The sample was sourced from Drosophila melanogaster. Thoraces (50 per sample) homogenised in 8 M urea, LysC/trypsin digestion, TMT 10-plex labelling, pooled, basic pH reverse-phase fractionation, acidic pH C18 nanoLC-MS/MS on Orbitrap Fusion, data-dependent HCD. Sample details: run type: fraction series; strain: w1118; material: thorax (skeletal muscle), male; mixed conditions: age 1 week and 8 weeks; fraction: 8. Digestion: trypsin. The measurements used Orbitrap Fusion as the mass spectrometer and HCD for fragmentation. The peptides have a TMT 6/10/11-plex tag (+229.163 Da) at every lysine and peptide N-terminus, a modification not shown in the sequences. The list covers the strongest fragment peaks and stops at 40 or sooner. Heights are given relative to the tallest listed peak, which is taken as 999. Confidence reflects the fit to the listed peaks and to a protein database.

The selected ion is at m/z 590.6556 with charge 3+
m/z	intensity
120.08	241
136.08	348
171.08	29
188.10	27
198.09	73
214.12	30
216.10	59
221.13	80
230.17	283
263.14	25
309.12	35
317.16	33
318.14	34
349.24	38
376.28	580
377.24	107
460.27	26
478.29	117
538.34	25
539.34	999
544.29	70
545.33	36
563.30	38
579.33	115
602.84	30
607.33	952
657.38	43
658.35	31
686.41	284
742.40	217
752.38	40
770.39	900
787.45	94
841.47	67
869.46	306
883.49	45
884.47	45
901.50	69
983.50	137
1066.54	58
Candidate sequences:
1) FTEYVNTFYK [near certain]
Chemical formula: C80[13C]8H126N14[15N]2O22; Theoretical neutral mass: 1768.9442 Da; Mass error: +0.5 ppm; Matched intensity: 93%; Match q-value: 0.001; Protein: MIP26102p (Dmel\CG18540, A1ZB58)
Marked peaks:
120.08	241	imm. F
136.08	348	imm. Y
171.08	29	unknown
188.10	27	internal NT-CO
198.09	73	internal NT-H2O
214.12	30	internal VN
216.10	59	internal NT
221.13	80	unknown
230.17	283	cleaved tag
263.14	25	internal YV
309.12	35	unknown
317.16	33	unknown
318.14	34	unknown
349.24	38	a1
376.28	580	y1
377.24	107	b1
460.27	26	b2-H2O
478.29	117	b2
538.34	25	unknown
539.34	999	y2
544.29	70	unknown
545.33	36	unknown
563.30	38	unknown
579.33	115	a3
602.84	30	unknown
607.33	952	b3
657.38	43	unknown
658.35	31	unknown
686.41	284	y3
742.40	217	a4
752.38	40	b4-H2O
770.39	900	b4
787.45	94	y4
841.47	67	a5
869.46	306	b5
883.49	45	y5-H2O
884.47	45	y5-NH3
901.50	69	y5
983.50	137	b6
1066.54	58	b7-H2O